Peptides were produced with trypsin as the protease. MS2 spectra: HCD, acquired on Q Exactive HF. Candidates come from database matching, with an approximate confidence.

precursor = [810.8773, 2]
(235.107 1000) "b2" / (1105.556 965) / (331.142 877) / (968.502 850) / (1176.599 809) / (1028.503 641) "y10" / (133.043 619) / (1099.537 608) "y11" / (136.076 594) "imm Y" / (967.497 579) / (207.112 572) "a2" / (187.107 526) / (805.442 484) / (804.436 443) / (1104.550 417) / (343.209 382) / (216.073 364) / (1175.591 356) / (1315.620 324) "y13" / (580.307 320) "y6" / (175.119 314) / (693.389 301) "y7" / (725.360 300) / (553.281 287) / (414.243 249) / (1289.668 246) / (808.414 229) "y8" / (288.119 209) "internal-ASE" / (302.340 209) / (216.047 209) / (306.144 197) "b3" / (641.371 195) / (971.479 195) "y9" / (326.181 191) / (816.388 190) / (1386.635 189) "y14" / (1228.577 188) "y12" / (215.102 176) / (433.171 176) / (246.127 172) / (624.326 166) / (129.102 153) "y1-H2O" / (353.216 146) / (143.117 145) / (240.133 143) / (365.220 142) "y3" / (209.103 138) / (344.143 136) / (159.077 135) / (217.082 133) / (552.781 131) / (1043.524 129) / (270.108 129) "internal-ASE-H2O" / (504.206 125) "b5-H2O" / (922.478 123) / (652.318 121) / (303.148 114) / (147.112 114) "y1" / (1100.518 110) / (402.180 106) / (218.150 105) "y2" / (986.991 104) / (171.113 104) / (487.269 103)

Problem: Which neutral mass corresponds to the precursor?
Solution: It is 1619.740 Da, since (m/z − 1.00728) × 2 gives that value.

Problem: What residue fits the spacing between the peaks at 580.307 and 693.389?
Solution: Gap: 113.082 | Match: leucine or isoleucine (L/I) | Residue mass: 113.084

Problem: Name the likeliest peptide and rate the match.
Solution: YAASEAGYDIGSAFAK (confident, 99%)
Likely interfering peptide: GLC[Carbamidomethyl]IAHYYNLAPAR/2 at m/z 809.91, with b2 171.113, y1 175.119, b3 331.142, y3 343.209, y4 414.243, y6 641.371, b6 652.318, y7 804.436, y8 967.497, y9 1104.550, y10 1175.591